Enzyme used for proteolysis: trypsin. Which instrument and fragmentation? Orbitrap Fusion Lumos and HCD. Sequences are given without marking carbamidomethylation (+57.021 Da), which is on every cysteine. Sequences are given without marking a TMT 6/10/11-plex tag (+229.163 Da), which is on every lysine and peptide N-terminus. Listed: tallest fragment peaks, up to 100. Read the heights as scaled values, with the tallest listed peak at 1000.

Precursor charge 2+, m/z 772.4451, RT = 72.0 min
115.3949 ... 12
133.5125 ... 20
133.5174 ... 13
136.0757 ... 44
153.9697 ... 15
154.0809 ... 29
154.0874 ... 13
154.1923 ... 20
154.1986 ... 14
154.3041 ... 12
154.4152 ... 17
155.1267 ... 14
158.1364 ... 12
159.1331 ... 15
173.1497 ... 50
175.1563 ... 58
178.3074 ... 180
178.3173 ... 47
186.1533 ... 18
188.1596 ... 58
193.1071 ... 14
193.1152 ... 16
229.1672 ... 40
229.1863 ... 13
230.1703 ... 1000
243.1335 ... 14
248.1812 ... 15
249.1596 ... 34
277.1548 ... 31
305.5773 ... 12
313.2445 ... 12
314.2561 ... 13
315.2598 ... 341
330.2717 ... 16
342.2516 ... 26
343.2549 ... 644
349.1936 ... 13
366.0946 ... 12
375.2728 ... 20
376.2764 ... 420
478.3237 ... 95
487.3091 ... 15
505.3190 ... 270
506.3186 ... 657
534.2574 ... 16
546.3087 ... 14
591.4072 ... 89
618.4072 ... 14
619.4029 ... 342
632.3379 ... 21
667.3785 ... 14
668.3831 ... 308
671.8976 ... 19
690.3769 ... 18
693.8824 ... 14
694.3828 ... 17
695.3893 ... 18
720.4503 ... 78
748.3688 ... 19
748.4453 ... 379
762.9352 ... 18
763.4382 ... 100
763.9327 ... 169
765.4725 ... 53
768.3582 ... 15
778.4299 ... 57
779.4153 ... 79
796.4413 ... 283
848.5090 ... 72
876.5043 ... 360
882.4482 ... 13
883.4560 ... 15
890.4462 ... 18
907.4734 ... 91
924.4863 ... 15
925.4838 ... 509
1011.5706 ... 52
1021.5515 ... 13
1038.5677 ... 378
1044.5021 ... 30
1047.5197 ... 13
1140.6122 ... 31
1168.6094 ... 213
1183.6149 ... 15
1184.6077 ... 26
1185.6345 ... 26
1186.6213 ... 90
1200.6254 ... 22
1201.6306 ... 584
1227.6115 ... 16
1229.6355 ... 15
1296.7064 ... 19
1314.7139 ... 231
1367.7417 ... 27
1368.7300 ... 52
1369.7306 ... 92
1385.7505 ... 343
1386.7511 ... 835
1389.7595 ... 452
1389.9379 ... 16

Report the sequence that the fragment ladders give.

Neutral precursor mass: 1542.876 Da, from m/z 772.4451 at charge 2+.

Beginning at water plus a proton (19.018), read the y ions from the C-terminus:
y1 376.2764: +357.2586 = K(+229.16)
y2 505.3190: +129.0426 = E
y3 668.3831: +163.0641 = Y
y4 796.4413: +128.0582 = Q
y5 925.4838: +129.0425 = E
y6 1038.5677: +113.0839 = L/I
y7 1201.6306: +163.0629 = Y
The whole peptide (MH+) lies 342.25 above the last y ion, matching L/I with the terminal +229.16

In the b series, reading runs from the N-terminus and begins at a proton (1.007):
b1 343.2549: +342.2476 = L/I with the terminal +229.16
b2 506.3186: +163.0637 = Y
b3 619.4029: +113.0843 = L/I
b4 748.4453: +129.0424 = E
b5 876.5043: +128.0590 = Q
b7 1168.6094: +292.1051 = perhaps E + Y (order unknown)
From: last b ion; to: whole peptide (MH+ - H2O); difference: 357.26 = K(+229.16)

The peptide that matches is LYIEQYEK, with a calculated mass of 1542.870 Da. The ladders do not distinguish L from I.

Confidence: 99%
Annotation: 136.08 imm. Y; 230.17 cleaved tag; 243.13 IE internal; 249.16 YI-28 internal; 277.15 YI internal; 315.26 a(1); 343.25 b(1); 376.28 y(1); 478.32 a(2); 487.31 y(2)-18; 505.32 y(2); 506.32 b(2); 534.26 YIEQ internal; 591.41 a(3); 619.40 b(3); 668.38 y(3); 720.45 a(4); 748.45 b(4); 763.44 precursor-18^2; 763.93 precursor-17^2; 778.43 y(4)-18; 779.42 y(4)-17; 796.44 y(4); 848.51 a(5); 876.50 b(5); 907.47 y(5)-18; 925.48 y(5); 1021.55 b(6)-18; 1038.57 y(6); 1140.61 a(7); 1168.61 b(7); 1183.61 y(7)-18; 1184.61 y(7)-17; 1201.63 y(7)